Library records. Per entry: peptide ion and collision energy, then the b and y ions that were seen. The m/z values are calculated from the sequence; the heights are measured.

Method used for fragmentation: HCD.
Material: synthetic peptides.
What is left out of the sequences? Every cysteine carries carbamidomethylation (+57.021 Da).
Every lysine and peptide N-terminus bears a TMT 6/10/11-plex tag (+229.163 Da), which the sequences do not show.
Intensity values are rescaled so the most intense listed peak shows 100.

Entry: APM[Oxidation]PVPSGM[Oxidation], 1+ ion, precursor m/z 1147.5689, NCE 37
- 166.053 = 3% y1+
- 223.075 = 8% y2+
- 301.207 = 100% b1+
- 310.107 = 7% y3+
- 398.260 = 25% b2+
- 407.159 = 70% y4+
- 506.228 = 2% y5+
- 545.295 = 38% b3+
- 603.281 = 9% y6+
- 642.348 = 7% b4+
- 741.417 = 17% b5+
- 847.369 = 1% y8+

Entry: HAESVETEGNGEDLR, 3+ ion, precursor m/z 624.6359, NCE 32
- 175.119 = 13% y1+
- 219.637 = 2% b2++
- 284.158 = 23% b3++
- 288.203 = 60% y2+
- 327.674 = 66% b4++
- 367.229 = 13% b1+
- 377.208 = 15% b5++
- 403.230 = 12% y3+
- 438.266 = 12% b2+
- 441.730 = 42% b6++
- 445.204 = 2% y8++
- 492.253 = 17% b7++
- 495.728 = 2% y9++
- 532.273 = 5% y4+
- 556.775 = 2% b8++
- 567.309 = 32% b3+
- 585.285 = 3% b9++
- 589.294 = 29% y5+
- 642.307 = 1% b10++
- 654.341 = 63% b4+
- 670.818 = 1% b11++
- 703.337 = 21% y6+
- 753.409 = 44% b5+
- 760.358 = 100% y7+
- 882.452 = 37% b6+
- 889.401 = 39% y8+
- 983.500 = 5% b7+
- 990.449 = 52% y9+
- 1112.542 = 3% b8+
- 1119.491 = 25% y10+
- 1169.564 = 2% b9+
- 1218.560 = 2% y11+
- 1305.592 = 2% y12+

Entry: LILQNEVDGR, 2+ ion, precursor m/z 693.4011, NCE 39
- 175.119 = 8% y1+
- 232.140 = 100% y2+
- 343.254 = 39% b1+
- 347.167 = 4% y3+
- 446.236 = 7% y4+
- 456.338 = 30% b2+
- 569.422 = 17% b3+
- 575.278 = 2% y5+
- 689.321 = 4% y6+
- 697.481 = 11% b4+
- 811.524 = 6% b5+
- 817.380 = 4% y7+
- 930.464 = 9% y8+
- 940.567 = 7% b6+
- 1039.635 = 2% b7+
- 1043.548 = 9% y9+
- 1154.662 = 5% b8+

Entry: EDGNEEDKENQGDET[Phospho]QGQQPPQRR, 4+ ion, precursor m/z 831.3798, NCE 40
- 175.119 = 63% y1+
- 327.196 = 59% y5++
- 331.220 = 12% y2+
- 359.213 = 29% b1+
- 391.225 = 13% y6++
- 474.240 = 72% b2+
- 483.765 = 17% y8++
- 531.261 = 9% b3+
- 547.794 = 52% y9++
- 556.331 = 14% y4+
- 645.304 = 41% b4+
- 653.384 = 36% y5+
- 688.341 = 27% b8++
- 752.862 = 39% b9++
- 774.347 = 23% b5+
- 809.883 = 30% b10++
- 873.913 = 34% b11++
- 902.424 = 23% b12++
- 903.389 = 18% b6+
- 959.937 = 100% b13++
- 1024.458 = 72% b14++

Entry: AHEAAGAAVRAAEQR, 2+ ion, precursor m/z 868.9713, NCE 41
- 175.119 = 54% y1+
- 301.207 = 100% b1+
- 303.178 = 85% y2+
- 419.224 = 22% b7++
- 438.266 = 68% b2+
- 454.743 = 26% b8++
- 503.257 = 9% y4+
- 567.309 = 79% b3+
- 574.294 = 29% y5+
- 582.328 = 6% b10++
- 585.821 = 11% y12++
- 638.346 = 49% b4+
- 653.365 = 6% b12++
- 709.383 = 24% b5+
- 717.886 = 13% b13++
- 718.871 = 26% y14++
- 766.405 = 15% b6+
- 781.915 = 11% b14++
- 837.442 = 23% b7+
- 908.479 = 23% b8+
- 1007.547 = 9% b9+
- 1028.560 = 7% y10+
- 1170.634 = 8% y12+
- 1434.765 = 8% b13+
- 1562.824 = 6% b14+

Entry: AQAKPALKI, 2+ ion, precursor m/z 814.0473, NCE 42
- 301.207 = 43% b1+
- 429.266 = 60% b2+
- 489.360 = 37% y2+
- 500.303 = 43% b3+
- 513.329 = 6% b6++
- 564.399 = 5% y6++
- 599.918 = 5% y7++
- 602.444 = 20% y3+
- 663.947 = 6% y8++
- 673.481 = 5% y4+
- 748.500 = 8% b8++
- 770.534 = 100% y5+
- 857.561 = 79% b4+
- 954.614 = 5% b5+
- 1025.651 = 14% b6+
- 1127.792 = 9% y6+
- 1138.735 = 8% b7+
- 1198.829 = 6% y7+

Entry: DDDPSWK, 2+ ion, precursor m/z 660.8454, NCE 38
- 345.197 = 16% b1+
- 376.276 = 21% y1+
- 460.224 = 26% b2+
- 562.355 = 10% y2+
- 575.251 = 100% b3+
- 649.387 = 6% y3+
- 672.304 = 2% b4+
- 746.440 = 69% y4+
- 759.336 = 4% b5+
- 861.467 = 6% y5+
- 945.415 = 2% b6+
- 976.494 = 3% y6+

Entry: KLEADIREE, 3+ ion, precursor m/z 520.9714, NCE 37
- 148.060 = 2% y1+
- 294.218 = 5% b1++
- 350.760 = 3% b2++
- 415.281 = 11% b3++
- 433.204 = 2% y3+
- 450.800 = 4% b4++
- 508.313 = 100% b5++
- 546.288 = 58% y4+
- 564.855 = 5% b6++
- 732.352 = 3% y6+
- 974.479 = 2% y8+

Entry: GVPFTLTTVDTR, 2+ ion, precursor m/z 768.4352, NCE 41
- 175.119 = 16% y1+
- 276.167 = 100% y2+
- 287.192 = 51% b1+
- 386.260 = 35% b2+
- 391.194 = 2% y3+
- 483.313 = 1% b3+
- 490.262 = 1% y4+
- 591.310 = 2% y5+
- 625.343 = 2% y11++
- 630.381 = 8% b4+
- 692.357 = 2% y6+
- 731.429 = 11% b5+
- 805.441 = 2% y7+
- 844.513 = 3% b6+
- 906.489 = 2% y8+
- 945.561 = 2% b7+
- 1053.557 = 2% y9+
- 1150.610 = 11% y10+
- 1260.704 = 1% b10+

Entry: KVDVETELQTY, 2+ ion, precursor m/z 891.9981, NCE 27
- 182.081 = 6% y1+
- 283.129 = 9% y2+
- 411.187 = 5% y3+
- 515.321 = 6% b5++
- 565.845 = 6% b6++
- 587.428 = 3% b1+
- 630.366 = 48% b7++
- 686.908 = 52% b8++
- 750.937 = 100% b9++
- 801.461 = 35% b10++
- 900.592 = 2% b4+
- 1029.635 = 4% b5+
- 1130.682 = 2% b6+
- 1259.725 = 8% b7+
- 1372.809 = 9% b8+
- 1500.867 = 2% b9+

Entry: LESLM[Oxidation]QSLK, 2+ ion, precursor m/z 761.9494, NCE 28
- 343.254 = 67% b1+
- 376.276 = 100% y1+
- 472.297 = 100% b2+
- 559.329 = 33% b3+
- 576.392 = 33% y3+
- 672.413 = 33% b4+
- 704.450 = 33% y4+

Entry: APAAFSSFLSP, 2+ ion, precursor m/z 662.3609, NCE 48
- 116.071 = 44% y1+
- 203.103 = 21% y2+
- 301.207 = 40% b1+
- 398.260 = 4% b2+
- 469.297 = 33% b3+
- 540.334 = 100% b4+
- 687.403 = 18% b5+
- 774.435 = 14% b6+
- 861.467 = 9% b7+